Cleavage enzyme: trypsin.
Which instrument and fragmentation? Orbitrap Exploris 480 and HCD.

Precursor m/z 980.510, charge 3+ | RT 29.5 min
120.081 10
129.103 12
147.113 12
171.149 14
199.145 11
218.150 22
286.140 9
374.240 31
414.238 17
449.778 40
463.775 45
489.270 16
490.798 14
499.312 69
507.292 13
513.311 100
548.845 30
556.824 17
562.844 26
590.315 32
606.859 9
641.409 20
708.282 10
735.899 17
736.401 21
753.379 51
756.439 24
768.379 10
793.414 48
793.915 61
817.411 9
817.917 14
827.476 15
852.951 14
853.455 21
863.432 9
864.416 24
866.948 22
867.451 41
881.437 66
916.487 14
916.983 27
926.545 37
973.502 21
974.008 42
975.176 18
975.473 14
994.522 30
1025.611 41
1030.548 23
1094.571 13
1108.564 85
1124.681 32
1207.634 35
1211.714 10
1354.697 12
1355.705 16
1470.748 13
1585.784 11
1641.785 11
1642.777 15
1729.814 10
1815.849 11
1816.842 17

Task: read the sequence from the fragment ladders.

Precursor m/z 980.510 at 3+ works out to 2938.508 Da neutral mass.

For the y series, read from the C-terminus and start from water plus a proton (19.018):
y1 147.113: +128.095 = K
y2 218.150: +71.037 = A
y 374.240: +156.090 = a gap consistent with R, or G + V
y 489.270: +115.030 = D
y 590.315: +101.045 = T
y 753.379: +163.064 = Y
y 881.437: +128.058 = Q
y 994.522: +113.085 = L/I
y 1108.564: +114.042 = N
y 1207.634: +99.070 = V
y 1354.697: +147.063 = F
y 1641.785: +287.088 = an unassigned stretch
y 1815.849: +174.064 = a gap consistent with A + C, or S + S
Beyond the last y ion, up to the whole peptide (MH+): 1123.67 = an unassigned stretch

The b ions, taken from the N-terminus, build up from a proton (1.007):
b 513.311: +512.304 = an unassigned stretch
b 641.409: +128.098 = K
b 756.439: +115.030 = D
b 827.476: +71.037 = A
b 926.545: +99.069 = V
b 1025.611: +99.066 = V
b 1124.681: +99.070 = V
b 1211.714: +87.033 = S

Across the two ladders, b 1211.714 to the complement of y 1641.785: 87.02 = S

That gives {512.304}KDAVVVSS{287.088}FVNLQYTD{156.090}AK; these steps do not settle the rest. Read L as L or I.

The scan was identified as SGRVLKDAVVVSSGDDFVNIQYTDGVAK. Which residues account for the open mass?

512.304: SGRVL, 512.307 by calculation
287.088: GDD, 287.075 by calculation
156.090: GV, 156.090 by calculation
Whole peptide: calculated 2938.504 Da, measured 2938.508.

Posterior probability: 99%
Marked peaks: 120.081 (immonium F), 129.103 (y1-H2O), 147.113 (y1), 171.149 (int(VV-CO)), 199.145 (int(VV)), 218.150 (y2), 286.140 (int(DAV)), 374.240 (y4), 414.238 (b8^2), 463.775 (b9^2), 489.270 (y5), 513.311 (b5), 562.844 (b11^2), 590.315 (y6), 641.409 (b6), 735.899 (b15^2), 736.401 (b15^2+i), 753.379 (y7), 756.439 (b7), 793.414 (b16^2), 793.915 (b16^2+i), 827.476 (b8), 863.432 (y8-H2O), 864.416 (y8-NH3), 866.948 (b17^2), 867.451 (b17^2+i), 881.437 (y8), 916.487 (b18^2), 916.983 (b18^2+i), 926.545 (b9), 973.502 (b19^2), 974.008 (b19^2+i), 994.522 (y9), 1025.611 (b10), 1108.564 (y10), 1124.681 (b11), 1207.634 (y11), 1211.714 (b12), 1354.697 (y12), 1355.705 (y12+i), 1641.785 (y15), 1642.777 (y15+i), 1815.849 (y17), 1816.842 (y17+i)